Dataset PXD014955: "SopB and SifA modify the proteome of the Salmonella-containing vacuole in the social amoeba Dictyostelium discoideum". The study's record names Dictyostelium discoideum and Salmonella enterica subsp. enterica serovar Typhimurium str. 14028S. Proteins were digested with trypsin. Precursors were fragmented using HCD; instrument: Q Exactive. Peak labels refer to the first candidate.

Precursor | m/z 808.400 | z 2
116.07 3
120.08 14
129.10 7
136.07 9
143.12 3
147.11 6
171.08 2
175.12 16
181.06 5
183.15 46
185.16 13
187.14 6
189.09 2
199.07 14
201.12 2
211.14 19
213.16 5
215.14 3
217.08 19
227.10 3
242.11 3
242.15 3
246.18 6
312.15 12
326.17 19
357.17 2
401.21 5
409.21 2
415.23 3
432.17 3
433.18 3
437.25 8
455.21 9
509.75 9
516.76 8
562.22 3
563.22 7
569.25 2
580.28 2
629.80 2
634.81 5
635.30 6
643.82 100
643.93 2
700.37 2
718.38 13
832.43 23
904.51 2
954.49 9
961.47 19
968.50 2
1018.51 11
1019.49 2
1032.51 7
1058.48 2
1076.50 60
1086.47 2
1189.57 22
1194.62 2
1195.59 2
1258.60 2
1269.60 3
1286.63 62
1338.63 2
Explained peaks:
136.07  imm(Y)
175.12  y1
183.15  internal IP-CO
189.09  a2
199.07  b2-H2O
201.12  internal SI
211.14  internal IP
217.08  b2
312.15  b3-H2O
326.17  internal PLD
409.21  b4-H2O
437.25  y3
455.21  internal PLDE
569.25  internal PLDEN
634.81  y11-H2O 2+
635.30  y11-NH3 2+
643.82  y11 2+
718.38  y6
832.43  y7
961.47  y8
1058.48  y9-H2O
1076.50  y9
1189.57  y10
1269.60  y11-NH3
1286.63  y11
Leading candidate: ESIPLDENE(-h2o)GIYVR (probable, 85%); or another sequence or form (unlikely, 15%)
Mods: dehydration on E9; Share of listed intensity explained: 74%; Bond coverage: 9 of 13; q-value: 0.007; Species: Dictyostelium discoideum; Residues the ladder does not order: E1-S2, E9-I11, Y12-V13